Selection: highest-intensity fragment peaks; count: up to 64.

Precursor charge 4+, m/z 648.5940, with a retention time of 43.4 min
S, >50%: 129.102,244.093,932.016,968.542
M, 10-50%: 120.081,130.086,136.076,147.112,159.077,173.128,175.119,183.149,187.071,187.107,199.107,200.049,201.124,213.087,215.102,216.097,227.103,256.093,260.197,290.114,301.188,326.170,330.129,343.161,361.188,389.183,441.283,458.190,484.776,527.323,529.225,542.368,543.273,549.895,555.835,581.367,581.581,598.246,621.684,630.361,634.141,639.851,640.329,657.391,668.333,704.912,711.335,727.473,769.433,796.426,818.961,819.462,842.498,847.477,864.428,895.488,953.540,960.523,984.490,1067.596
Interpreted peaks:
129.102 → y1-H2O
130.086 → y1-NH3
147.112 → y1
216.097 → a2
244.093 → b2
301.188 → y3
326.170 → int PEV
330.129 → int DVD
343.161 → b3
458.190 → b4
484.776 → y9^2
529.225 → b5
542.368 → y5
598.246 → b6-H2O
621.684 → y18^3
657.391 → y6
704.912 → y14^2
711.335 → b7-H2O
769.433 → y15^2
818.961 → y16^2
819.462 → y16^2 iso1
932.016 → y18^2
968.542 → y9
1067.596 → y10
Putative peptide: [Carbamidomethyl]-ADVDASLPEVEGGVKVPDVDIKGPK (uncertain, 55%); AD[Carbamidomethyl]VDASLPEVEGGVKVPDVDIKGPK (outside chance, 15%)
Same sequence; the site is what is uncertain.

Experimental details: The sample was taken from Mus musculus. Recorded for this sample: material: keratinocytes; genotype: Cre-inducible TurboID-MAP3K1 transgenic. The protein sample was treated with trypsin for digestion. MS instrument: Orbitrap Eclipse | fragmentation: HCD.